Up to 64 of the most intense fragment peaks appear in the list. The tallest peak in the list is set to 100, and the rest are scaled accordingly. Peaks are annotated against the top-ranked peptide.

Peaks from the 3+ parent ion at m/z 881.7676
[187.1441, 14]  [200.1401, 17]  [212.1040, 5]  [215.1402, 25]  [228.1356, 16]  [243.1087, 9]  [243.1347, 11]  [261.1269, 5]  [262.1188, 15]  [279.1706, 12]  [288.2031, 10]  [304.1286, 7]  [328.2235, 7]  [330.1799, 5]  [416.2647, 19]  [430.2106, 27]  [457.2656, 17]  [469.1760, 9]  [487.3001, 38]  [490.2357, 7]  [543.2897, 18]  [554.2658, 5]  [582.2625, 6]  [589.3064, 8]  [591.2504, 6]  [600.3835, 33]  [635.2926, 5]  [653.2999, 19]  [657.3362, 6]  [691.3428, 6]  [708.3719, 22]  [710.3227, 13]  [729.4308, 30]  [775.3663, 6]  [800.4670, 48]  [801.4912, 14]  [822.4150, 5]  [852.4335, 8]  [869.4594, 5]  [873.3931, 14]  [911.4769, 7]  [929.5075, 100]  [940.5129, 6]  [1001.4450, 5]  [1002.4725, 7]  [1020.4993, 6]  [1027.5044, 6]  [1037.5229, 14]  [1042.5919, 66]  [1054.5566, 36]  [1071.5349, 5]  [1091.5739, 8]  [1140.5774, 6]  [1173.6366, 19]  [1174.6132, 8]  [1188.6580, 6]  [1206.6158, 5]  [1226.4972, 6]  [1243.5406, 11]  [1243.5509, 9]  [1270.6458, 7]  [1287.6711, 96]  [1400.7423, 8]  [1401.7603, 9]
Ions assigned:
288.20  y2
416.26  y3
487.30  y4
600.38  y5
729.43  y6
800.47  y7
929.51  y8
1042.59  y9
1173.64  y10
1287.67  y11
1400.74  y12
469.18  b4
582.26  b5
653.30  b6
710.32  b7
873.39  b8
1001.45  b9
1243.54  b11
1270.65  y11-NH3
304.13  b3-H2O
635.29  b6-H2O
554.27  a5
200.14  int IN-CO
215.14  int LE-CO
228.14  int IN
243.11  int QN
243.13  int LE
261.13  int M(+15.99)L
Best match: YSAM(+15.99)LAGYQNQINMLEAELAQLR (prob. 0.99)
Modifications: oxidation on M4 | Theoretical neutral mass: 2642.2833 Da | Precursor mass error: -0.9 ppm | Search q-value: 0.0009 | Source protein: Keratin 94 (krt94, Q05AL9) | Protein's organism: Danio rerio | Measured neutral mass: 2642.281 Da

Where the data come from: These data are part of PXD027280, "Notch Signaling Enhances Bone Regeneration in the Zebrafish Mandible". The sample was taken from Danio rerio. Recorded for this sample: material: regenerating mandible tissue. The sample was digested using trypsin. Acquisition instrument: Q Exactive HF. Note that fragments of known charge are reported as if singly charged.